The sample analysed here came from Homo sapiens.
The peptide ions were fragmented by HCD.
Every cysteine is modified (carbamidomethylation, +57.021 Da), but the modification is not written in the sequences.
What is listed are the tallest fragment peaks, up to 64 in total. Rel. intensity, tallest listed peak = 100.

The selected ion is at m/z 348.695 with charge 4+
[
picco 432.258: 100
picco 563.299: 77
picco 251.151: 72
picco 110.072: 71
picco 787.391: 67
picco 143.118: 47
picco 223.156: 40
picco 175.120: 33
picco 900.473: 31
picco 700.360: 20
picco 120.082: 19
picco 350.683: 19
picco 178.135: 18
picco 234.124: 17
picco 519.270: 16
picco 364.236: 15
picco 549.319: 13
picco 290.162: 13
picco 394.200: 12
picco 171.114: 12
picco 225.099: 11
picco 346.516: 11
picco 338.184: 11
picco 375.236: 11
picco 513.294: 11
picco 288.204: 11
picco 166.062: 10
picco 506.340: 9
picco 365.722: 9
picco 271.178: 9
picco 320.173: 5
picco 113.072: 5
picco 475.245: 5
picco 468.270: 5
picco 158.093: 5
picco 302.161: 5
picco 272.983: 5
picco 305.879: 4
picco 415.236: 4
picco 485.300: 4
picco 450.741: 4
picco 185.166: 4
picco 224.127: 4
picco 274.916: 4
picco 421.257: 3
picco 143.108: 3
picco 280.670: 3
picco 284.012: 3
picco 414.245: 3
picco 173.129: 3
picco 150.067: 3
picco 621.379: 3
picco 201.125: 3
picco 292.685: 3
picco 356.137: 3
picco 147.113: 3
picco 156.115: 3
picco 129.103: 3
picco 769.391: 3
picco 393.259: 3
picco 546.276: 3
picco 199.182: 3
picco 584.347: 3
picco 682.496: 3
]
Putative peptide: AGLLHLSHMGSLR (prob. 0.99)
Mods: none
Chemical formula: C60H102N20O16S
Calculated mass: 1390.7503 Da
Explained intensity: 81%
Backbone bonds with an ion: 9 of 12
Source protein: F-box/LRR-repeat protein 14 (FBXL14, Q8N1E6)
Protein's organism: Homo sapiens
Observed mass: 1390.751 Da
Order not shown by the fragments: A1-L4
Assigned peaks: 110.072 immonium H, 143.118 int. GL-28, 158.093 y(1)-17, 171.114 int. GL, 173.129 int. LS-28, 175.120 y(1), 201.125 int. LS, 223.156 int. LH-28, 225.099 int. SH, 234.124 y(6)^3, 251.151 int. LH, 271.178 y(2)-17, 288.204 y(2), 320.173 int. HLS-18, 338.184 int. HLS, 346.516 y(9)^3, 350.683 y(6)^2, 356.137 int. SHM, 364.236 int. LLH, 375.236 y(3), 394.200 y(7)^2, 414.245 y(4)-18, 415.236 b(8)^2, 421.257 int. GLLH, 432.258 y(4), 450.741 y(8)^2, 475.245 int. HLSH, 519.270 y(9)^2, 546.276 y(5)-17, 563.299 y(5), 700.360 y(6), 787.391 y(7), 900.473 y(8)